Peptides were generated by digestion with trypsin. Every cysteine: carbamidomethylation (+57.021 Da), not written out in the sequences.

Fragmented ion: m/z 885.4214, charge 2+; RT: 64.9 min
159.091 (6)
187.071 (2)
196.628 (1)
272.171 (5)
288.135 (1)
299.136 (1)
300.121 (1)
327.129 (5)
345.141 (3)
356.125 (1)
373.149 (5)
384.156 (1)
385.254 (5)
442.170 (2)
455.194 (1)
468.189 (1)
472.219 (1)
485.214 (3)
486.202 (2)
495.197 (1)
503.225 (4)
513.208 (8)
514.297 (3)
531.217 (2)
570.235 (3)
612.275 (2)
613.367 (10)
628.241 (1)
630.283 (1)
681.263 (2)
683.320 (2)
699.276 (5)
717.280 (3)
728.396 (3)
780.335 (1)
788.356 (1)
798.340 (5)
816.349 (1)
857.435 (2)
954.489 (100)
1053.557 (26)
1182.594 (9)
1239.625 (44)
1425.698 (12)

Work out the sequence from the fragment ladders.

Since the precursor at m/z 885.4214 has charge 2+, its neutral mass is 1768.828 Da.

Stepping through the y ions from the C-terminus, beginning from water plus a proton (19.018):
y2 272.171: +253.153 = a mass that would fit P + R
y3 385.254: +113.083 = L/I
y4 514.297: +129.043 = E
y5 613.367: +99.070 = V
y6 728.396: +115.029 = D
y7 857.435: +129.039 = E
y8 954.489: +97.054 = P
y9 1053.557: +99.068 = V
y10 1182.594: +129.037 = E
y11 1239.625: +57.031 = G
y12 1425.698: +186.073 = W
Beyond the last y ion, up to the whole peptide (MH+): 344.14 = a gap of unknown composition

b ladder as read from the N-terminus, with a proton (1.007) as the base:
b? 187.071: +186.064 = a mass that would fit W, or A + D, or E + G
b? 345.141: +158.070 = a mass that would fit A + S, or G + T
b? 531.217: +186.076 = W
b? 717.280: +186.063 = a mass that would fit W, or A + D, or E + G
b? 816.349: +99.069 = V

Combined: <186.064><158.070>WGEVPEDVEL<253.153>. These steps give only the mass of each gap. Mass does not tell L from I, so L stands for either.

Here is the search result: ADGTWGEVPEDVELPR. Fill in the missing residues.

Gap 186.064 -> AD (186.064)
Gap 158.070 -> GT (158.069)
Gap 253.153 -> PR (253.154)
The peptide's calculated mass is 1768.827 Da.

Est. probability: 99%
Annotation: y8 at 954.489 | y11 at 1239.625 | y9 at 1053.557 | y12 at 1425.698 | y5 at 613.367 | y10 at 1182.594 | b5-18 at 513.208 | Imm-W at 159.091 | y2 at 272.171 | int. WGE at 373.149 | b8-18 at 798.340 | b7-18 at 699.276 | b4-18 at 327.129 | y3 at 385.254 | a5 at 503.225 | b4 at 345.141 | y6 at 728.396 | b6-18 at 570.235 | y4 at 514.297 | b7 at 717.280 | b5 at 531.217 | b2 at 187.071 | y7 at 857.435 | int. PEDVEL at 683.320 | int. WGEV at 472.219 | int. TW at 288.135 | b8 at 816.349 | a8 at 788.356